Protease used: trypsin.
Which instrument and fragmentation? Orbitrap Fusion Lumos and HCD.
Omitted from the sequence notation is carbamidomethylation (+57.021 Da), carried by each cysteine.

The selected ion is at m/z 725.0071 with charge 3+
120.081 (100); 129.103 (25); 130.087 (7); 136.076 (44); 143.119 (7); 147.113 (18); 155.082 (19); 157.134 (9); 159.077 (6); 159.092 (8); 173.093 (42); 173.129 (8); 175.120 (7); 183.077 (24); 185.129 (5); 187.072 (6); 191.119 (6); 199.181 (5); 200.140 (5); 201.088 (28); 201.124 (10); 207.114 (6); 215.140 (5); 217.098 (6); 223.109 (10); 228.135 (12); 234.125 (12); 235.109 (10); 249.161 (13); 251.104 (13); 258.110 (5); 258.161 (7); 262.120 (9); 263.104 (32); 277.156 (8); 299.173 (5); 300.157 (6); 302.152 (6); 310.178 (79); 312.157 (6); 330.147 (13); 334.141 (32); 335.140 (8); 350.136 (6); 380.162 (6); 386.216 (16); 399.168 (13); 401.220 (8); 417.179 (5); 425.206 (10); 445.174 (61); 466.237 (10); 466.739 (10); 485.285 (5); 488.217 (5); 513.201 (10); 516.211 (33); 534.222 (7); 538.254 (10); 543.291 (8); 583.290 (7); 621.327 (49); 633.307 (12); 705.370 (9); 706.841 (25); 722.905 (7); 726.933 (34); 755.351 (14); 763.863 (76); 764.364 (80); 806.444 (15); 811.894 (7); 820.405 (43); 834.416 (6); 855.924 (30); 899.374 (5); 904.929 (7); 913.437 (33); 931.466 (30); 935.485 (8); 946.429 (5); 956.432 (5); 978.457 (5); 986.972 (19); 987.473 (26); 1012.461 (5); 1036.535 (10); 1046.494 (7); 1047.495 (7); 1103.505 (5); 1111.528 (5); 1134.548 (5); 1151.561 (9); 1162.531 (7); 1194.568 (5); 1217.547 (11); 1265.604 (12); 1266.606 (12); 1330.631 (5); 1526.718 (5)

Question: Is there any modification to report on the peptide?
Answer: None.

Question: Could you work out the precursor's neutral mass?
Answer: 2171.999 Da, obtained as 3 × (m/z − 1.00728).

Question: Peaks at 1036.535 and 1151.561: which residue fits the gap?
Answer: The gap comes to 115.026. The residue that fits is aspartate (D), residue mass 115.027.

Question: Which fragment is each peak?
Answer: 147.113: y(1) +K; 310.178: y(2) +Y; 425.206: y(3) +D; 621.327: y(5) +PV; 806.444: y(7) +GK; 935.485: y(8) +E; 1036.535: y(9) +T; 1151.561: y(10) +D; 1265.604: y(11) +N; 633.307: y(11)²⁺; 706.841: y(12)²⁺ +F; 1526.718: y(13) +N; 763.863: y(13)²⁺; 820.405: y(14)²⁺ +I; 855.924: y(15)²⁺ +A; 913.437: y(16)²⁺ +D; 986.972: y(17)²⁺ +F; 201.088: b(2) +EA; 534.222: b(5) +FDA; 129.103: y(1)-H2O; 130.087: y(1)-NH3; 755.351: y(13)-NH3²⁺; 811.894: y(14)-NH3²⁺; 904.929: y(16)-NH3²⁺; 978.457: y(17)-NH3²⁺; 183.077: b(2)-H2O; 330.147: b(3)-H2O; 445.174: b(4)-H2O; 516.211: b(5)-H2O; 173.093: a(2); 157.134: int(AI-CO); 159.077: int(DA-CO); 185.129: int(AI); 187.072: int(DA); 200.140: int(IN-CO); 228.135: int(IN); 234.125: int(NF-CO); 235.109: int(FD-CO); 262.120: int(NF); 263.104: int(FD); 299.173: int(AIN); 300.157: int(DAI); 312.157: int(PVD); 334.141: int(AFD); 120.081: imm F; 136.076: imm Y; 764.364: y(13)²⁺ iso1; 987.473: y(17)²⁺ iso1; 1266.606: y(11) iso1

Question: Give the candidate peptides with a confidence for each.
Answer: EAFDAINFNDTEGKPVDYK
Estimated probability: 0.99
Competing matches: nothing close

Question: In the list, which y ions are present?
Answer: y1, y2, y3, y5, y7, y8, y9, y10, y11, y12, y13, y14, y15, y16 and y17.

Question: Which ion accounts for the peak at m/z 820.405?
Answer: m/z 820.405 is due to y(14)²⁺, that is, the last 14 residues (INFNDTEGKPVDYK), charge 2+.

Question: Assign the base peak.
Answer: The ion imm F accounts for m/z 120.081: the immonium ion of phenylalanine.